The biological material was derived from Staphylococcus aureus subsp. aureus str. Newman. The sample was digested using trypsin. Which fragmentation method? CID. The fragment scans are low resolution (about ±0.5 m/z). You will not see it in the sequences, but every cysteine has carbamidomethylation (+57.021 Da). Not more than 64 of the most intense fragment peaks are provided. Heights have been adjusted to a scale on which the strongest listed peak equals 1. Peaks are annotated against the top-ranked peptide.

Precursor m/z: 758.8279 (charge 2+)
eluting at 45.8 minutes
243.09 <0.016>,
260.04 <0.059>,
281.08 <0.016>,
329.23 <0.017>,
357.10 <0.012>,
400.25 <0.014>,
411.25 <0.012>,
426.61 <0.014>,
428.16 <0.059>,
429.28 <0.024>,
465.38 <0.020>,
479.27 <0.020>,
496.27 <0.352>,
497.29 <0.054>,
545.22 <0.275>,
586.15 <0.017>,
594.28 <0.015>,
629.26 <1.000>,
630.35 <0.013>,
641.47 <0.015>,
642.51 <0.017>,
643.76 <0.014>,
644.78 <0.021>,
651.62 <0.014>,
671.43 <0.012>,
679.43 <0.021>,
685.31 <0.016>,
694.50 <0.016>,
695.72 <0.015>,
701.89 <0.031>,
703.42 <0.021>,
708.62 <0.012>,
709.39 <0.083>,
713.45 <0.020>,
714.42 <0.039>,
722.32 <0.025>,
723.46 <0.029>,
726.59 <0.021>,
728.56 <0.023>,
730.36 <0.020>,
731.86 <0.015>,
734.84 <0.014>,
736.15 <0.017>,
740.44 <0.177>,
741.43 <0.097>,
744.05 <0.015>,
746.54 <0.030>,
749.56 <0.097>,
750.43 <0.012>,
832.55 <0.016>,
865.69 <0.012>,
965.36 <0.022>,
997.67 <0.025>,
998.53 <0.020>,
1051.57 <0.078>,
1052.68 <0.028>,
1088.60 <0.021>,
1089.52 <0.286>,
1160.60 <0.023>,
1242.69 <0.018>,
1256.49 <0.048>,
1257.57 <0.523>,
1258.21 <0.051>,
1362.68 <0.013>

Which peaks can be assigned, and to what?
545.22 y4
703.42 y6
1089.52 y9
1160.60 y10
1257.57 y11
629.26 y11^2+
709.39 y12^2+
260.04 b2
428.16 b4
749.56 precursor-H2O^2+

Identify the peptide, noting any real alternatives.
#1 VCPAPCESACVMK[+8.0142] - confident, 99%